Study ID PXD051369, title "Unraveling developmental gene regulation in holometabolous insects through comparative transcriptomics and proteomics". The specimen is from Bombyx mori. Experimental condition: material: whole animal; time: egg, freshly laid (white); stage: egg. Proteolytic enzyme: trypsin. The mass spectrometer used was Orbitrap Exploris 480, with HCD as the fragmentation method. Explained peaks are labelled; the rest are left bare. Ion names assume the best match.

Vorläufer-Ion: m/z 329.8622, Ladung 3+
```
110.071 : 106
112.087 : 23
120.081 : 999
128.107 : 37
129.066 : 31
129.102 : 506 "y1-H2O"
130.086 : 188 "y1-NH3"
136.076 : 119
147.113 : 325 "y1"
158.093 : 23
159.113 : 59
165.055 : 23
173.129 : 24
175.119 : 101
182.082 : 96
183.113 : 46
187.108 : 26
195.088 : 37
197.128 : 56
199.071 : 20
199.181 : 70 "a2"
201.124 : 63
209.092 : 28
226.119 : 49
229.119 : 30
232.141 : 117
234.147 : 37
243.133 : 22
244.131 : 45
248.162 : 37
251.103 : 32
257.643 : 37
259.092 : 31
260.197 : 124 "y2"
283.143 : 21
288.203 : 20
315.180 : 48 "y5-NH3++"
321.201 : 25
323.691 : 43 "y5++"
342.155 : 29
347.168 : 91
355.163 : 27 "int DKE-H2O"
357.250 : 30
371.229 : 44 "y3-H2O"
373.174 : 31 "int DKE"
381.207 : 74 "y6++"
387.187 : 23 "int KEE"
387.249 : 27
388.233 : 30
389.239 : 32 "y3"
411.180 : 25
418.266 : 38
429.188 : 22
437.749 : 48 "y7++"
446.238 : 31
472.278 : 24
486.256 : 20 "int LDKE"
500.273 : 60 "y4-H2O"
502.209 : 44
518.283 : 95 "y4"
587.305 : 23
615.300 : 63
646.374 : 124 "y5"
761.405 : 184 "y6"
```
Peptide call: ILDKEELK
Estimated confidence: 99%
Could also be: -
Chemical formula: C44H78N10O15
Matched intensity: 42%
Bond coverage: 7 of 7
Order not shown by the fragments: none
Probably co-isolated: FGHSIVDGR, charge 3, m/z 329.84; its peaks: 175.119 is y1, 232.141 is y2, 342.155 is b3, 347.168 is y3, 429.188 is b4, 446.238 is y4